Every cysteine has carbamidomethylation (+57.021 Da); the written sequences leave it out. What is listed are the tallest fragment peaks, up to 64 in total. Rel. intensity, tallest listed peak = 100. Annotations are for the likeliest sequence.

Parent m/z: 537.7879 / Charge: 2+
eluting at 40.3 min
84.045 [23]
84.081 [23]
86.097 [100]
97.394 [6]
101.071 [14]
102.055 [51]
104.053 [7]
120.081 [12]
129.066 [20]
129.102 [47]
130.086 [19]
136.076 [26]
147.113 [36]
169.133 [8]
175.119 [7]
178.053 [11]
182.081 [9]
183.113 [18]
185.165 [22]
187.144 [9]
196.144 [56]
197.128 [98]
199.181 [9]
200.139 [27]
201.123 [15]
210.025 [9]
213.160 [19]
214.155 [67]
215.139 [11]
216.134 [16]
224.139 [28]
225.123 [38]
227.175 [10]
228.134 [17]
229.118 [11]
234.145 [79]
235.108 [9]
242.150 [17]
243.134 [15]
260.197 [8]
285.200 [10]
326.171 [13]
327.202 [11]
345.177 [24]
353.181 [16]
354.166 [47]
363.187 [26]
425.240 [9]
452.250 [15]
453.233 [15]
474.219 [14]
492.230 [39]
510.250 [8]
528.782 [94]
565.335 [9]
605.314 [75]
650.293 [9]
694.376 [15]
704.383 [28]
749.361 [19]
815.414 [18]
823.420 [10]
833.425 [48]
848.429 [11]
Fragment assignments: 147.113 (y1); 234.145 (y2); 363.187 (y3); 492.230 (y4); 605.314 (y5); 704.383 (y6); 833.425 (y7); 242.150 (b2); 129.102 (y1-H2O); 130.086 (y1-NH3); 216.134 (y2-H2O); 345.177 (y3-H2O); 474.219 (y4-H2O); 815.414 (y7-H2O); 224.139 (b2-H2O); 225.123 (b2-NH3); 353.181 (b3-H2O); 354.166 (b3-NH3); 452.250 (b4-H2O); 453.233 (b4-NH3); 565.335 (b5-H2O); 694.376 (b6-H2O); 823.420 (b7-H2O); 101.071 (a1); 214.155 (a2); 528.782 (parent-H2O^2); 185.165 (int(VL-CO)); 201.123 (int(EV-CO)); 213.160 (int(VL)); 215.139 (int(IE-CO)); 229.118 (int(EV)); 243.134 (int(IE)); 84.045 (immonium E-H2O); 84.081 (immonium K-NH3); 86.097 (immonium L/I); 102.055 (immonium E)
Leading candidate: QIEVLEESK, confident, 99%
Monoisotopic mass: 1073.5605 Da
Backbone bonds with an ion: 7 of 8
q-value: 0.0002
Protein: Tubulin-specific chaperone A (PLOB_00018712, A0ABN8NHF9)
Species: Porites lobata
Precursor neutral mass: 1073.561 Da
Order not shown by the fragments: Q1-I2

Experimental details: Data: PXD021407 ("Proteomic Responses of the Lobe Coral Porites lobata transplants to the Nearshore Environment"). Source species: Porites lobata. Conditions of this sample: material: coral fragment; extract: host S9 post-mitochondrial protein fraction, tryptic digest. Proteolysis: trypsin. The spectra come from Q Exactive, and fragmentation was by HCD.